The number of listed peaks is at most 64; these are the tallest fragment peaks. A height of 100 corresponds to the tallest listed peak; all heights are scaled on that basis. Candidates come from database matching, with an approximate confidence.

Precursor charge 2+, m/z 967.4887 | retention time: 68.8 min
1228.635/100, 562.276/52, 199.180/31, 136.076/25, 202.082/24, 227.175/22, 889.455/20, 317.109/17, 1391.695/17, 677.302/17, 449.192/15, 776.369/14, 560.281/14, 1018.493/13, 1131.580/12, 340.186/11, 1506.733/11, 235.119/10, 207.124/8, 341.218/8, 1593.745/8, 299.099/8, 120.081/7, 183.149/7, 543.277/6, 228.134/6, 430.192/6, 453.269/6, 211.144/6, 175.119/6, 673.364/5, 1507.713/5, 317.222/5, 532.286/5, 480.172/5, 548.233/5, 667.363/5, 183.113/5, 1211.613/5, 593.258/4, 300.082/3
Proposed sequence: LLNSDYPLEIVDLGC(+57.02)GR
Confidence: very strong
Other contenders: none close
Modified residues: carbamidomethylation on C15; Precursor mass error: +0.7 ppm; Explained intensity: 86%; Backbone bonds with an ion: 13 of 16; Organism: Synechococcus elongatus
Matched peaks:
1228.635/100 [y11], 562.276/52 [y5], 199.180/31 [a2], 136.076/25 [Y immonium], 202.082/24 [int NS], 227.175/22 [b2], 889.455/20 [y8], 317.109/17 [int NSD], 1391.695/17 [y12], 677.302/17 [y6], 449.192/15 [y4], 776.369/14 [y7], 560.281/14 [?], 1018.493/13 [y9], 1131.580/12 [y10], 340.186/11 [int PLE], 1506.733/11 [y13], 235.119/10 [?], 207.124/8 [?], 341.218/8 [b3], 1593.745/8 [y14], 299.099/8 [int NSD-H2O], 120.081/7 [?], 183.149/7 [int PL-CO], 543.277/6 [b5], 228.134/6 [int LN], 430.192/6 [int LNSD], 453.269/6 [int PLEI], 211.144/6 [int PL], 175.119/6 [y1], 673.364/5 [?], 1507.713/5 [?], 317.222/5 [?], 532.286/5 [?], 480.172/5 [int NSDY], 548.233/5 [?], 667.363/5 [int PLEIVD], 183.113/5 [?], 1211.613/5 [y11-NH3], 593.258/4 [?], 300.082/3 [?]

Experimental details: Source species: Synechococcus elongatus PCC 7942 = FACHB-805. Sample conditions: strain: PCC 7942; material: isolated thylakoid membranes; genotype: wild type; medium: BG11; treatment: growth light (40 µmol photons m-2 s-1); time: 14 days. For digestion, trypsin was used. Spectra were acquired on Q Exactive.